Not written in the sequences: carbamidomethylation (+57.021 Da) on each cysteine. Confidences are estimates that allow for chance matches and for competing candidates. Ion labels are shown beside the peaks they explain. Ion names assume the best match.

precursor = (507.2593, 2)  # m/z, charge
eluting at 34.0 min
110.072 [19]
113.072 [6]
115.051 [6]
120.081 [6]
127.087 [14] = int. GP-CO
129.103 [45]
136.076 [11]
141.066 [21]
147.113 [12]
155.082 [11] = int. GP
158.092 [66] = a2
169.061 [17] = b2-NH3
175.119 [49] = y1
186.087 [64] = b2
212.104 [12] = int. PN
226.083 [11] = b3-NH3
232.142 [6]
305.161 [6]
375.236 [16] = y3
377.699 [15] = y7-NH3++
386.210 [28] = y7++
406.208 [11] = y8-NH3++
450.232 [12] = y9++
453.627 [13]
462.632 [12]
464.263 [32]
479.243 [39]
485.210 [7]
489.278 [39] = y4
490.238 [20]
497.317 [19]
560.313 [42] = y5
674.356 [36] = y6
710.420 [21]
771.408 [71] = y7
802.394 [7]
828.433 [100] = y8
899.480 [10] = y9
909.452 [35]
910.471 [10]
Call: NAGPNANSLR
Match probability: 0.99
PTMs: none; Calculated monoisotopic mass: 1012.5050 Da; Cleavages seen: 8 of 9; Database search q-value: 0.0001; Measured neutral mass: 1012.504 Da

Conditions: Cleavage enzyme: trypsin. Mass spectrometer: Q Exactive.